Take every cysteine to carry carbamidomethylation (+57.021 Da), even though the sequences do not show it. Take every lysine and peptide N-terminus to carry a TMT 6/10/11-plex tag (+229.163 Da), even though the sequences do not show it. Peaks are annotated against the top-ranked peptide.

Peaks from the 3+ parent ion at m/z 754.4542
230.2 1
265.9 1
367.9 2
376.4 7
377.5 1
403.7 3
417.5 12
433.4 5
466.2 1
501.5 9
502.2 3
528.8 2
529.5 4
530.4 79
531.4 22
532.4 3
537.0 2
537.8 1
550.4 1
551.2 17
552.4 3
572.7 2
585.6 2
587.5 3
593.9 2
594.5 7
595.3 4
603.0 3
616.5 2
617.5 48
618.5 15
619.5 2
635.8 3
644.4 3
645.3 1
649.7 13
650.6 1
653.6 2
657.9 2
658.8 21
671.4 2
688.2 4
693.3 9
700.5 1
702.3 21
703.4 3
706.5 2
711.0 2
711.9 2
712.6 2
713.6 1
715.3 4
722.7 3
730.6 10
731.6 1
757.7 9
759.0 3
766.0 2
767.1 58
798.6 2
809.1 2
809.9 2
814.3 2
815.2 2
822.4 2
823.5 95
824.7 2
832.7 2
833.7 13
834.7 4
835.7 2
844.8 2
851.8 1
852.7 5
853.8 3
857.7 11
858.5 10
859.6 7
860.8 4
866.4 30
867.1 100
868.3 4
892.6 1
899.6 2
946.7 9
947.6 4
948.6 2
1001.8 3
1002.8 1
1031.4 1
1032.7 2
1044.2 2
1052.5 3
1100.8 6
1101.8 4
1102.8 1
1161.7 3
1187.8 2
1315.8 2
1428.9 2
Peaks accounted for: 376.4 -> y_1 | 433.4 -> y_2 | 530.4 -> y_3 | 617.5 -> y_4 | 730.6 -> y_5 | 946.7 -> y_7 | 1161.7 -> y_9 | 1428.9 -> y_12 | 587.5 -> b_1 | 833.7 -> b_3 | 417.5 -> b_3 2+ | 1001.8 -> b_5 | 501.5 -> b_5 2+ | 1100.8 -> b_6 | 551.2 -> b_6 2+ | 1187.8 -> b_7 | 594.5 -> b_7 2+ | 658.8 -> b_8 2+ | 702.3 -> b_9 2+ | 823.5 -> b_11 2+ | 866.4 -> b_12 2+ | 712.6 -> y_5-H2O | 649.7 -> b_8-H2O 2+ | 693.3 -> b_9-H2O 2+ | 757.7 -> b_10-H2O 2+ | 857.7 -> b_12-H2O 2+ | 377.5 -> y_1 isotope | 531.4 -> y_3 isotope | 618.5 -> y_4 isotope | 713.6 -> y_5-H2O isotope | 731.6 -> y_5 isotope | 834.7 -> b_3 isotope | 947.6 -> y_7 isotope | 1002.8 -> b_5 isotope | 1101.8 -> b_6 isotope
Best candidate: KFVPAVSQSELSPGK, probability 99%
Mods: only the fixed ones
Chemical formula: C95[13C]12H176N21[15N]3O28
Theoretical neutral mass: 2260.3400 Da
Precursor mass error: +0.4 ppm
Matched intensity: 62%
Backbone bonds with an ion: 12 of 14
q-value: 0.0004
Taxon: Pelagomonas calceolata

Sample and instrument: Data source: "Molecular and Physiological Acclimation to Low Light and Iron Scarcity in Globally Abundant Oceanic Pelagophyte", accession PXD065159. The sample was prepared from Pelagomonas calceolata. Enzymatic digestion was performed using trypsin. Measured on LTQ Orbitrap Velos (CID). The fragment scans are low resolution (about ±0.5 m/z).